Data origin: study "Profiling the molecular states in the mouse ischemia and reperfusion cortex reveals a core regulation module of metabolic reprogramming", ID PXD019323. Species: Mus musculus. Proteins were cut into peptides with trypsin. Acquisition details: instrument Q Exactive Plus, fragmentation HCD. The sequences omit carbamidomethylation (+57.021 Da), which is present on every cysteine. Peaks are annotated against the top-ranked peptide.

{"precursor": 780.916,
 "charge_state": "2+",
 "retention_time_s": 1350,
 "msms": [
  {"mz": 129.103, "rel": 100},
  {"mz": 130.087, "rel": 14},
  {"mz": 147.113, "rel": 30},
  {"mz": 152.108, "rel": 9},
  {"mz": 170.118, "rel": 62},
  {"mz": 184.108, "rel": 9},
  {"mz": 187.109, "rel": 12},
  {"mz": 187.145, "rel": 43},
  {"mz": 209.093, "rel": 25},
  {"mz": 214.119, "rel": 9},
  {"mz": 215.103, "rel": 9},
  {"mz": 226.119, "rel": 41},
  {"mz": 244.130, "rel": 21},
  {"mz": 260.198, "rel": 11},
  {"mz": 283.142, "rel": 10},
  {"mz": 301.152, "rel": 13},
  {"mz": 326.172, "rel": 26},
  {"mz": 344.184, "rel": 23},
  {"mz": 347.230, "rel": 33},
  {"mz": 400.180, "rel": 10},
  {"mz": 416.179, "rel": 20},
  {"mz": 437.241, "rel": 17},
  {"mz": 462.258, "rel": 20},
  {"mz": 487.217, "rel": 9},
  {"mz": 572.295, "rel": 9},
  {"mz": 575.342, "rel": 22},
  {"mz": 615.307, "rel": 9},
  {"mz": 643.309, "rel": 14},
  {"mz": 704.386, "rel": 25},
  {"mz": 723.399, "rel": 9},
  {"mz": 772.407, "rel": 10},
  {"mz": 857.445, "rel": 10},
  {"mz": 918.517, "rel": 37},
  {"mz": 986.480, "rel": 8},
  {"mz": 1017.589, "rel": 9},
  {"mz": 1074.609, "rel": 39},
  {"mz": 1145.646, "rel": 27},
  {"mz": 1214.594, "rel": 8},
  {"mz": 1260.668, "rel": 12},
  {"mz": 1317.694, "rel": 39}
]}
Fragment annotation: y1+ +K 147.11; y2+ +L 260.20; y3+ +S 347.23; y4+ +D 462.26; y5+ +L 575.34; y6+ +E 704.39; y7+ +K(+86.04) 918.52; y8+ +V 1017.59; y9+ +G 1074.61; y10+ +A 1145.65; y11+ +D 1260.67; y12+ +G 1317.69; y13++ +K 723.40; b2+ +DK 244.13; b3+ +G 301.15; b4+ +D 416.18; b5+ +A 487.22; b7+ +GV 643.31; b8+ +K(+86.04) 857.45; b9+ +E 986.48; b11+ +LD 1214.59; y1-H2O+ 129.10; y1-NH3+ 130.09; b2-H2O+ 226.12; b3-H2O+ 283.14; a7+ 615.31; int K(+86.04)E-H2O 326.17; int K(+86.04)E 344.18; int K(+86.04)ELD 572.30
Possible peptides: {"DKGDAGVK(+86.04)ELDSLK": 0.90}
Elemental formula: C66H113N17O26 | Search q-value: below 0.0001 | From protein: D-beta-hydroxybutyrate dehydrogenase, mitochondrial (Bdh1, Q80XN0) | Organism: Mus musculus | Observed mass: 1559.817 Da